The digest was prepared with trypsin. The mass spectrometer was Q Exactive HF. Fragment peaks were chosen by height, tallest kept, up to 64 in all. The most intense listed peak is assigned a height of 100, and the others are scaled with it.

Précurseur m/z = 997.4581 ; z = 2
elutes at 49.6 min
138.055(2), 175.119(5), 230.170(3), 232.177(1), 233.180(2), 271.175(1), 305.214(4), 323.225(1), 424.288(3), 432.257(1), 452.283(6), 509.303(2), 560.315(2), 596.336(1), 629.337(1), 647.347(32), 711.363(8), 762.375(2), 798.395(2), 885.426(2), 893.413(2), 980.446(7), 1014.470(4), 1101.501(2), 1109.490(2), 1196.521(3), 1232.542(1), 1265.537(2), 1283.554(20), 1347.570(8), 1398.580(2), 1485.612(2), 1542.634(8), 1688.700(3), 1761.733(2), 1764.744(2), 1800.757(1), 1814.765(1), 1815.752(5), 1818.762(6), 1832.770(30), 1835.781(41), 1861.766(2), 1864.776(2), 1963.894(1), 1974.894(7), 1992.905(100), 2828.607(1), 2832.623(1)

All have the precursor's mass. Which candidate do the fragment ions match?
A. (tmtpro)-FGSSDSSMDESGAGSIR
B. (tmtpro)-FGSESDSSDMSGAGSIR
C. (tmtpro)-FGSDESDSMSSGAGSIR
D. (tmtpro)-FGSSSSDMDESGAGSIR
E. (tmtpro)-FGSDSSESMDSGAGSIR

Answer: E

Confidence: near certain, 99%
Interpreted peaks: 647.347 (y7); 1283.554 (y13); 1542.634 (y16); 711.363 (b4); 1347.570 (b10); 980.446 (y10); 452.283 (b1); 175.119 (y1); 305.214 (tag ion); 1014.470 (b7); 1688.700 (b15-H2O); 424.288 (a1); 1196.521 (y12); 1398.580 (y14); 1485.612 (y15); 1101.501 (b8); 560.315 (y6); 762.375 (y8); 1265.537 (y13-H2O); 509.303 (b2); 798.395 (b5); 893.413 (y9); 1109.490 (y11); 885.426 (b6); 596.336 (b3); 629.337 (y7-H2O); 1232.542 (b9); 432.257 (y4); 271.175 (y2-NH3)